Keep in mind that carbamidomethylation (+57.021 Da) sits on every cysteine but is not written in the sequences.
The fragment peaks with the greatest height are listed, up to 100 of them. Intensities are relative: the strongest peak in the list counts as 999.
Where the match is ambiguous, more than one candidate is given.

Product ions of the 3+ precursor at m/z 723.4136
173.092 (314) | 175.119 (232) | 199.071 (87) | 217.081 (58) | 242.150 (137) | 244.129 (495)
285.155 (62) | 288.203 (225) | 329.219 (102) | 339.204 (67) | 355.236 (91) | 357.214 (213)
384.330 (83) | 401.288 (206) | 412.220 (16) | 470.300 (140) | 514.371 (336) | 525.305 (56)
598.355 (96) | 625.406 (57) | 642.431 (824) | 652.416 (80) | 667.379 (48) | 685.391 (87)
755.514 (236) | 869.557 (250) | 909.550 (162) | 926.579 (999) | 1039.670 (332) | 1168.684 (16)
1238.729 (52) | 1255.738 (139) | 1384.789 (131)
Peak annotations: y1 +R at 175.119; y2 +L at 288.203; y3 +I at 401.288; y4 +L at 514.371; y5 +Q at 642.431; y6 +I at 755.514; y7 +N at 869.557; y8 +G at 926.579; y9 +L at 1039.670; y11 +SE at 1255.738; y12 +E at 1384.789; b2 +TA at 173.092; b3 +A at 244.129; b4 +L at 357.214; b5 +L at 470.300; b6 +Q at 598.355; b7 +S at 685.391; y5-NH3 at 625.406; y8-NH3 at 909.550; b4-H2O at 339.204; b7-H2O at 667.379; a4 at 329.219; internal ES-H2O at 199.071; internal ES at 217.081; internal LQ at 242.150; internal LGN at 285.155; internal LLQ at 355.236
Proposed sequence: TAALLQSVESELGNIQLILR
Match confidence: 99%
Elemental formula: C95H166N26O31
Calculated monoisotopic mass: 2167.2212 Da
Intensity explained: 95%
Cleavages seen: 17 of 19
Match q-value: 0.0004
Taxon: Leishmania mexicana
Residues whose order the peaks leave open: T1-A2, S10-E11

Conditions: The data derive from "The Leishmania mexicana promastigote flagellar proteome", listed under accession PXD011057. Sample source (organism): Leishmania mexicana MHOM/GT/2001/U1103. The sample: run type: fraction series; time: promastigote stage; material: deflagellated cell bodies; extract: detergent-soluble (1% octylglucoside supernatant); fraction: gel slice 3. The digesting enzyme was trypsin. Acquisition instrument: Q Exactive.